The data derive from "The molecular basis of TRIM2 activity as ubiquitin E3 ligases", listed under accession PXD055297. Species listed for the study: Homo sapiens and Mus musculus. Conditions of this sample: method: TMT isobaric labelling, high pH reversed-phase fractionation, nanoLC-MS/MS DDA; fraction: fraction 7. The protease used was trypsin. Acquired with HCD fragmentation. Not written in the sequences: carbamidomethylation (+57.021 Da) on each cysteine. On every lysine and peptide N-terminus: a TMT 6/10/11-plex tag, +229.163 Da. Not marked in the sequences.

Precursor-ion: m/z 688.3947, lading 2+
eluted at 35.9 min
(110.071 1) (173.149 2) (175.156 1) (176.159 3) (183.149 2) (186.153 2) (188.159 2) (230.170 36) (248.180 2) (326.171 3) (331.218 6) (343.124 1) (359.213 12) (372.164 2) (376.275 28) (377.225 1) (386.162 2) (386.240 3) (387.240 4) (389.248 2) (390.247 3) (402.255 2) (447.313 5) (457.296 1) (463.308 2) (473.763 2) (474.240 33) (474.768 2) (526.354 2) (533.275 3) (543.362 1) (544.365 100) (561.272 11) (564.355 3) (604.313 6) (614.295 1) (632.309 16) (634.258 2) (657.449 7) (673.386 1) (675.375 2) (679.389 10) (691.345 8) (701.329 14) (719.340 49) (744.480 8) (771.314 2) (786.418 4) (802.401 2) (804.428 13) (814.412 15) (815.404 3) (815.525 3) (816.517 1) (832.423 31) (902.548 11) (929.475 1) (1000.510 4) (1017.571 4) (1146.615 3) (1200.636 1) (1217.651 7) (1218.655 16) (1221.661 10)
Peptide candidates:
* EDSASIPAK 99%
Molecular formula: C54[13C]8H104N12[15N]2O20; Calculated monoisotopic mass: 1374.7760 Da; Error: -0.9 ppm; Intensity explained: 81%; Cleavages seen: 8 of 8; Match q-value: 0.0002; Protein: Remodeling and spacing factor 1 (Rsf1, E9PWW9); Position in protein: 473-481; Precursor neutral mass: 1374.775 Da; Residues the ladder does not order: none
Peak annotations: 230.17 [intact tag]; 331.22 [a1]; 359.21 [b1]; 376.28 [y1]; 447.31 [y2]; 474.24 [b2]; 526.35 [y3-H2O]; 533.28 [a3]; 544.37 [y3]; 561.27 [b3]; 604.31 [a4]; 614.30 [b4-H2O]; 632.31 [b4]; 657.45 [y4]; 679.39 [precursor-H2O^2]; 691.35 [a5]; 701.33 [b5-H2O]; 719.34 [b5]; 744.48 [y5]; 804.43 [a6]; 814.41 [b6-H2O]; 815.53 [y6]; 832.42 [b6]; 902.55 [y7]; 929.48 [b7]; 1000.51 [b8]; 1017.57 [y8]